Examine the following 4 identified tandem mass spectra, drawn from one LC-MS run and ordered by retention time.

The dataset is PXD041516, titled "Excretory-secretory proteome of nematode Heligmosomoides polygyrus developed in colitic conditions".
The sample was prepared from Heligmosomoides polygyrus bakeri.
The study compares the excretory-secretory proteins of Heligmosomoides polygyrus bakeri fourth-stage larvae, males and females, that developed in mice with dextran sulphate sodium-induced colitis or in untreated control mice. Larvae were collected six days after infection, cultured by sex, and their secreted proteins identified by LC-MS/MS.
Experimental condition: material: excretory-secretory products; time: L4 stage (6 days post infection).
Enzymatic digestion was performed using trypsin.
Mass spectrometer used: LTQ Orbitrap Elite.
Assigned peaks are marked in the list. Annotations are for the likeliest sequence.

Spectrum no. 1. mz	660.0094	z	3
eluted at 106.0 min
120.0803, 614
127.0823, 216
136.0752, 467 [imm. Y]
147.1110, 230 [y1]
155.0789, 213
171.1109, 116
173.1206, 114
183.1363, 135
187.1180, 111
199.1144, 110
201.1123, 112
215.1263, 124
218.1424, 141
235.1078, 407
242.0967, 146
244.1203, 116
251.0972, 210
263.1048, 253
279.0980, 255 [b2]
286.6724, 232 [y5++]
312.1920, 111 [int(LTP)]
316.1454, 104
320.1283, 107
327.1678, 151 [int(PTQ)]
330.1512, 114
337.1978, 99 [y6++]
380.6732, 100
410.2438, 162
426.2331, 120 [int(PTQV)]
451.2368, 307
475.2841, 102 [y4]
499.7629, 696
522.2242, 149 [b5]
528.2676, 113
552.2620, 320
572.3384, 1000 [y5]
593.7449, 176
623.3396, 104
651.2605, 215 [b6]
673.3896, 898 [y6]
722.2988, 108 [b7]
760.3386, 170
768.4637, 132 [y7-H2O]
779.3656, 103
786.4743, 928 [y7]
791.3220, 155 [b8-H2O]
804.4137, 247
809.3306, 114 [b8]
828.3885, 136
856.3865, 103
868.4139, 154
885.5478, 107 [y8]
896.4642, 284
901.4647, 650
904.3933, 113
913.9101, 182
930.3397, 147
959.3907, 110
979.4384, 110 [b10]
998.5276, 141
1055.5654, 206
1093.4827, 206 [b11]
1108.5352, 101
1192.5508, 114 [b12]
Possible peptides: {"YDSGVEASLGNVLTPTQVK": "secure, 99%"}

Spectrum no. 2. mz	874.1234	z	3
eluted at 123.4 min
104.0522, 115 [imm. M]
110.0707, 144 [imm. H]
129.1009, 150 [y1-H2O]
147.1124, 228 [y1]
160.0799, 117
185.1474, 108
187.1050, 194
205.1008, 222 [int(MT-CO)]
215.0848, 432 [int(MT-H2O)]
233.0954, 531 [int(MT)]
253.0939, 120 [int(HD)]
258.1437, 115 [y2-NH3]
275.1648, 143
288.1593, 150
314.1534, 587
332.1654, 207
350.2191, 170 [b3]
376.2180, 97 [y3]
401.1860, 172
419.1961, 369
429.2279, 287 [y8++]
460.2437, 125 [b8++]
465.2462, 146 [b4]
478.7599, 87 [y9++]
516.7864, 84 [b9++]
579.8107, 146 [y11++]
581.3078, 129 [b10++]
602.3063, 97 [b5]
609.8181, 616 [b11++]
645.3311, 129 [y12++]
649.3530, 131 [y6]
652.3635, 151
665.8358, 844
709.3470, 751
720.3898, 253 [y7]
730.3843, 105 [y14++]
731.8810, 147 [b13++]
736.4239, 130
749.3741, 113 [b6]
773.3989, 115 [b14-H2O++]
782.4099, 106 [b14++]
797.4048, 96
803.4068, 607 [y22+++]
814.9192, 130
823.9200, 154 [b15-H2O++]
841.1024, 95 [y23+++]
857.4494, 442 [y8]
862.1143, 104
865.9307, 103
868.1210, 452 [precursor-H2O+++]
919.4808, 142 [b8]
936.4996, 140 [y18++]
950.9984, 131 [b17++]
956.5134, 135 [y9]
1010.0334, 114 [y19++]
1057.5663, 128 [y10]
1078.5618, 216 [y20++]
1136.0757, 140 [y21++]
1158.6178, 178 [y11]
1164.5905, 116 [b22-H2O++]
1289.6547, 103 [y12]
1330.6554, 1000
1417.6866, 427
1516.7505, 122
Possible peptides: {"VIHDHFGIIEGLMTTVHATTATQK": "secure, 99%"}
Protein match: Glyceraldehyde-3-phosphate dehydrogenase (HPBE_LOCUS4042, A0A3P7XJP6); Protein positions: 169-192

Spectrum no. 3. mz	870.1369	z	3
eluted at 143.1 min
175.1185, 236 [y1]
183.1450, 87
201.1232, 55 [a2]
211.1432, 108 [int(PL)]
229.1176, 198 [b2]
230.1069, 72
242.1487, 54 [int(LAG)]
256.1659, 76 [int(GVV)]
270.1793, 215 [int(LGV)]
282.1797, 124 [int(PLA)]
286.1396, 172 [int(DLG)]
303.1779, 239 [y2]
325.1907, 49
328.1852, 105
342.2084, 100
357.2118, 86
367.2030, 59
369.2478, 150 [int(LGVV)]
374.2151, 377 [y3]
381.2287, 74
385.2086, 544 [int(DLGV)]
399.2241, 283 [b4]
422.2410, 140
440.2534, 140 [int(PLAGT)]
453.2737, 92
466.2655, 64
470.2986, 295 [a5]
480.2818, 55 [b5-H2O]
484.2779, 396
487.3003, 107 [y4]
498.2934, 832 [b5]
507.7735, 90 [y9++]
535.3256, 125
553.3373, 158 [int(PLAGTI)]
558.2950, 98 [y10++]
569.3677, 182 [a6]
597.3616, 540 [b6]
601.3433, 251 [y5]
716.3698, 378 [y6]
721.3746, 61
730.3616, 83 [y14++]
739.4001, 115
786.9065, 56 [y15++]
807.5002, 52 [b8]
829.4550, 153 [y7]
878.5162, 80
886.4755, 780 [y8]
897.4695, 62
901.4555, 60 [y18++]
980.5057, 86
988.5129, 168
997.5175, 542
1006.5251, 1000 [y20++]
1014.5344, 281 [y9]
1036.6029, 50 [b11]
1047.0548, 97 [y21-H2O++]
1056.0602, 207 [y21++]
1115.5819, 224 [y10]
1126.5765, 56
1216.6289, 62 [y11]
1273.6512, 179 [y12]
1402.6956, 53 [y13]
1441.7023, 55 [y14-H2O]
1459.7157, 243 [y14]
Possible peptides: {"LDLGVVPLAGTIGEGTTQGLDNLAQR": "secure, 99%"}
Protein match: Fructose-bisphosphate aldolase (HPBE_LOCUS19354, A0A3P8F538); Protein positions: 112-137

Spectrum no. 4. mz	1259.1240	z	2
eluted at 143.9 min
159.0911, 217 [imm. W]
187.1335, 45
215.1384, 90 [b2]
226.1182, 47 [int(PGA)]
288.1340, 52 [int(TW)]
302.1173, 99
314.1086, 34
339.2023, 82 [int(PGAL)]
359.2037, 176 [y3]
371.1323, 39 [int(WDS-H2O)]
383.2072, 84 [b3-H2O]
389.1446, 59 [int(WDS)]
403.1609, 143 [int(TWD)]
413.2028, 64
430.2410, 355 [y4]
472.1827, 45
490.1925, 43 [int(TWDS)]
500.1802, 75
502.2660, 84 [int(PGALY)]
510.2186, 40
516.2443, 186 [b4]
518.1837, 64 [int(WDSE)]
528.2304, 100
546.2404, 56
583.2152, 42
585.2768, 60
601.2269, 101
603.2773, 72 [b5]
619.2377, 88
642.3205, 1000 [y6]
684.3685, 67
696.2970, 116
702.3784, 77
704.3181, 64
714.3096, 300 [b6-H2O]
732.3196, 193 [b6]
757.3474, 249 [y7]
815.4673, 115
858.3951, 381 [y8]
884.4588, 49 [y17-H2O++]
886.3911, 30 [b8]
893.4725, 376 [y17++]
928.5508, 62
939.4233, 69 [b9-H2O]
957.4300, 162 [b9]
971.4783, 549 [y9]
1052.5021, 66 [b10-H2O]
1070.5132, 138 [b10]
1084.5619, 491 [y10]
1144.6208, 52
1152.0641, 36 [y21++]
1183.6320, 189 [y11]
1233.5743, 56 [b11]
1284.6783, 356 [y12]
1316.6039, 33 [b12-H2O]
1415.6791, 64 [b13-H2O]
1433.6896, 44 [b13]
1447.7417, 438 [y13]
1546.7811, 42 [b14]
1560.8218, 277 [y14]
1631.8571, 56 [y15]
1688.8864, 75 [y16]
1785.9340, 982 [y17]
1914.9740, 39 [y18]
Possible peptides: {"LTWDSEPGALYTVILTDPDAPSR": "secure, 99%"}
Protein match: YbhB/YbcL family Raf kinase inhibitor-like protein (A0A183FR13); Protein positions: 16-38